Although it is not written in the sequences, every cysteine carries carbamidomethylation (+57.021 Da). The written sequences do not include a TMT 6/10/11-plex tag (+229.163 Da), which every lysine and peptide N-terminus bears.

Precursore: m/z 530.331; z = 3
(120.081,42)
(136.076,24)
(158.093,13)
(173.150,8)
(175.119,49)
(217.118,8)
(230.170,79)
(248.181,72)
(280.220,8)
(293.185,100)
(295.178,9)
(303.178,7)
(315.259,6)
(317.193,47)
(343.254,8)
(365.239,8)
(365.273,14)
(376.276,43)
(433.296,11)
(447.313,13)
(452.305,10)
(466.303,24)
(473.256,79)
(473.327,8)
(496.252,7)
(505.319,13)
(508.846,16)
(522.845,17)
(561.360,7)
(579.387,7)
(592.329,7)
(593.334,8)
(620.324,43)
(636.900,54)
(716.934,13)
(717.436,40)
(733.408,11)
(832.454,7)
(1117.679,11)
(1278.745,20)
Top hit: KGLSSILDAAR
Certainty: 99%
PTMs: only the fixed ones
Elemental formula: C64[13C]8H127N17[15N]2O20
Theoretical neutral mass: 1587.9714 Da
Taxon: Homo sapiens
Stretches of unproven order: K1-L3
Fragment annotation: 158.093 y(1)-NH3; 175.119 y(1); 230.170 intact tag; 317.193 y(3); 466.303 b(5)^2; 522.845 b(6)^2; 579.387 b(7)^2; 636.900 b(8)^2; 832.454 y(8)

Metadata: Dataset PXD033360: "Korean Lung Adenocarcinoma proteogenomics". Sample organism: Homo sapiens. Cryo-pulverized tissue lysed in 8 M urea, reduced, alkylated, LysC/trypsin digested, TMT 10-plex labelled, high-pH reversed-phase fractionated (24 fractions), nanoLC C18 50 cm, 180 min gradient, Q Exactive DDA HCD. Experimental condition: material: lung tissue; clinical group: never-smoker lung adenocarcinoma without EGFR or ALK alteration; extract: tryptic peptides, high-pH reversed-phase fraction, global proteome; fraction: 1. Digestion was done with trypsin. Measured on Q Exactive (HCD).